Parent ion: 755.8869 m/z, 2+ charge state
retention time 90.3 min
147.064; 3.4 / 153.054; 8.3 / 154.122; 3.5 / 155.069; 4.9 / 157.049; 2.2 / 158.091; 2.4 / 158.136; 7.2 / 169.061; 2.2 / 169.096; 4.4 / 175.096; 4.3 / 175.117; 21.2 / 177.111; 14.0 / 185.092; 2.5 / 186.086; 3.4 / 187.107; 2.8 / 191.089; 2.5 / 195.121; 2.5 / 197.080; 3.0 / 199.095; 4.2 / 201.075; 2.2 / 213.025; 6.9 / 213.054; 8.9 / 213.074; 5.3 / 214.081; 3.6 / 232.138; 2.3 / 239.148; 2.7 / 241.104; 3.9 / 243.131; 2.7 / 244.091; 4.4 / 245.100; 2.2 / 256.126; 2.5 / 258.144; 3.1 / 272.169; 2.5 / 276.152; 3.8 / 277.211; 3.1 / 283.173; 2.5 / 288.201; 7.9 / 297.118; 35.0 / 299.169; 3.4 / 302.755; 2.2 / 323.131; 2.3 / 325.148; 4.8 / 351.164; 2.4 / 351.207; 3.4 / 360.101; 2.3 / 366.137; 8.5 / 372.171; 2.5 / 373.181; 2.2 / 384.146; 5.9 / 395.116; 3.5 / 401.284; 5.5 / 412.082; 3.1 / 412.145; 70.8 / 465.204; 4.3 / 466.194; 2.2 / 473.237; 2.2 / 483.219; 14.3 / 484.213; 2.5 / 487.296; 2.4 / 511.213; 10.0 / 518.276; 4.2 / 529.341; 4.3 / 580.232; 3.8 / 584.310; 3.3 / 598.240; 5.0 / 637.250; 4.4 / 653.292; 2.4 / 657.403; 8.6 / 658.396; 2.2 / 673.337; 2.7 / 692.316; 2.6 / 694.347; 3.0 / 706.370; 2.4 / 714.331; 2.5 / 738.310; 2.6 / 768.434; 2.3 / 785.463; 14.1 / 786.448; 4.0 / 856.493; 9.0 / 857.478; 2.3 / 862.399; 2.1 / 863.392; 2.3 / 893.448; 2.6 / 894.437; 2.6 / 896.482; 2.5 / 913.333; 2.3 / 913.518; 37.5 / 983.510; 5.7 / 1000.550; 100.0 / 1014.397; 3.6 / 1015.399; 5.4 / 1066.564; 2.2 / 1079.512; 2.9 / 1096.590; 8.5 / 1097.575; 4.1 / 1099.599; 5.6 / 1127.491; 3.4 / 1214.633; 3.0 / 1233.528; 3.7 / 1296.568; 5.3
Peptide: [Gln->pyro-Glu]-QGQDVSGAQQQLLR
Est. probability: 0.99
Modified residues: cyclisation to pyroglutamate on the N-terminus; Precursor mass error: +3.8 ppm; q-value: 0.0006; Species: Chlamydomonas reinhardtii; Neutral mass: 1509.759 Da
Assignments:
- 158.091: y1-NH3
- 169.061: b2
- 169.096: internal-VS-H2O
- 175.117: y1
- 186.086: internal-GQ
- 187.107: internal-VS
- 244.091: internal-QD
- 288.201: y2
- 297.118: b3
- 395.116: b4-NH3
- 401.284: y3
- 412.145: b4
- 483.219: a5
- 511.213: b5
- 529.341: y4
- 580.232: b6-H2O
- 598.240: b6
- 637.250: b7-H2O
- 657.403: y5
- 768.434: y6-NH3
- 785.463: y6
- 856.493: y7
- 896.482: y8-NH3
- 913.518: y8
- 983.510: y9-NH3
- 1000.550: y9
- 1214.633: y11

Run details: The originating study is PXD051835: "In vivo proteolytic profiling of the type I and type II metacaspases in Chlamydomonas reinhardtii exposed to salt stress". The sample comes from Chlamydomonas reinhardtii. Experimental condition: material: cells; extract: N-terminal peptides enriched by strong cation exchange; mix: wild type (light label) and metacaspase mutant (heavy label). The digest was prepared with trypsin. The instrument was Q Exactive HF, and the fragmentation method was HCD.